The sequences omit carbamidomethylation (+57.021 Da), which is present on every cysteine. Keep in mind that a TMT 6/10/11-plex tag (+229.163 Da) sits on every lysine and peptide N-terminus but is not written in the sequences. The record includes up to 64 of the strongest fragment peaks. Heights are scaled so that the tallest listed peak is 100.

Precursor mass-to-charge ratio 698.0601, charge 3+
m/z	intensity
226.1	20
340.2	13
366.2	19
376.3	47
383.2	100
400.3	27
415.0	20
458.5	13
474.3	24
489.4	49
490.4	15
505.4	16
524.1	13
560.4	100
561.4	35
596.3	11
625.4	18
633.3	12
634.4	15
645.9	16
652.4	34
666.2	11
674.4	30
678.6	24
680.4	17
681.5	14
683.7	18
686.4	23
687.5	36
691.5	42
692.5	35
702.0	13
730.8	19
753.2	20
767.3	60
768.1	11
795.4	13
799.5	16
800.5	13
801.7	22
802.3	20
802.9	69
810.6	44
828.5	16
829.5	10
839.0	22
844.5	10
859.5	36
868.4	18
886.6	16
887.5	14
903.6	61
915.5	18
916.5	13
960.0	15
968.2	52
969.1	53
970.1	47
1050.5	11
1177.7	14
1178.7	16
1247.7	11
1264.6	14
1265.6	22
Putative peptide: NITQLSYQSHMALK
Reliability: 0.99
Modified residues: only the fixed ones; Formula: C87[13C]8H156N22[15N]2O26S; Calculated monoisotopic mass: 2091.1552 Da; Precursor mass error: +1.5 ppm; Bond coverage: 9 of 13; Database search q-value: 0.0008; Species: Homo sapiens
Fragment matches:
y(1)	376.3
y(2)	489.4
y(3)	560.4
y(4)	691.5
y(5)	828.5
y(5)++	415.0
y(6)	915.5
y(6)++	458.5
b(4)	686.4
b(5)	799.5
b(6)	886.6
b(8)	1177.7
b(9)	1264.6
b(11)++	767.3
b(12)++	802.3
y(4)-NH3	674.4
y(5)-H2O	810.6
y(2) M+1	490.4
y(3) M+1	561.4
y(5) M+1	829.5
y(6) M+1	916.5

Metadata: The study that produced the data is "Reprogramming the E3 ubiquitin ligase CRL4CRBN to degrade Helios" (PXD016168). Derived from Homo sapiens. Proteins were proteolysed with trypsin. Mass spectrometer Orbitrap Fusion Lumos, fragmentation CID. MS2 resolution: low (0.5 m/z tolerance).